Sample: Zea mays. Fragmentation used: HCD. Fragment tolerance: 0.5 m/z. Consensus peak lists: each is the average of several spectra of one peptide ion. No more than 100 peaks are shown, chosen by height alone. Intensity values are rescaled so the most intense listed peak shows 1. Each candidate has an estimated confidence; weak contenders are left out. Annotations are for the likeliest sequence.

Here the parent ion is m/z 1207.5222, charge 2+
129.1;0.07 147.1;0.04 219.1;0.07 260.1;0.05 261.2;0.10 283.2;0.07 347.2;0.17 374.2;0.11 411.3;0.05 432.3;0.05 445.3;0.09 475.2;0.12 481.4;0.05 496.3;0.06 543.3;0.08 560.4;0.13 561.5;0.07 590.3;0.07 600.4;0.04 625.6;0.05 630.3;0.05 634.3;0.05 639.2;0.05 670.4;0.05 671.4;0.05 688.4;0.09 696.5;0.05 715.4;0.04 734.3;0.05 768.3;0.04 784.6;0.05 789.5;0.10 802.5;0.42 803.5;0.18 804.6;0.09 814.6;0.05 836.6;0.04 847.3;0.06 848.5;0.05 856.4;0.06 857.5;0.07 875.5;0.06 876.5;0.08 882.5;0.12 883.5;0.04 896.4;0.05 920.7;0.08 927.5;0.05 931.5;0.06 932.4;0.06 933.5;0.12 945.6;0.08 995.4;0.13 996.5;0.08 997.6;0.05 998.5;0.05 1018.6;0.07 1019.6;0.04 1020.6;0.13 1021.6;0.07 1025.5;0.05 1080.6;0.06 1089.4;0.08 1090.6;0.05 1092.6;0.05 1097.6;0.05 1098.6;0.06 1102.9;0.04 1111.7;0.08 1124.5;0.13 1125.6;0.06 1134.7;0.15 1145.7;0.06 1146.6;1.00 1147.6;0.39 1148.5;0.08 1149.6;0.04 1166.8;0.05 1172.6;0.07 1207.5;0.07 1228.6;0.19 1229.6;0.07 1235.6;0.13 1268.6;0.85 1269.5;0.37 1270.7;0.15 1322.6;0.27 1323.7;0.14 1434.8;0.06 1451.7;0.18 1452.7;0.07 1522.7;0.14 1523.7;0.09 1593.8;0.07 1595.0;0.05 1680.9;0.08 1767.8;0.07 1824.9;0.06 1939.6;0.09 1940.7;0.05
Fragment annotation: y1-H2O at 129.1, y1 at 147.1, b2 at 219.1, y2 at 261.2, b3 at 347.2, y3 at 374.2, y4 at 445.3, b4 at 475.2, y5-NH3 at 543.3, y5 at 560.4, b5 at 590.3, b6-NH3 at 630.3, y6-H2O at 670.4, y6 at 688.4, b7 at 734.3, y7 at 789.5, y8 at 876.5, y9 at 933.5, y10 at 1020.6, y10 isotope at 1021.6, b11 at 1092.6, y22++ at 1098.6, y11 at 1134.7, y12 at 1235.6, y13 at 1322.6, y13 isotope at 1323.7, y14 at 1451.7, y14 isotope at 1452.7, y15 at 1522.7, y15 isotope at 1523.7, y16 at 1593.8, y17 at 1680.9, y18 at 1767.8, y19 at 1824.9
Sequence: M(ox)AQQN(deam)GSSAAESTNSGSTQDALNK - confident
Modified residues: oxidation on M1 and deamidation on N5
Formula: C92H152N30O44S
Bonds covered: 22 of 23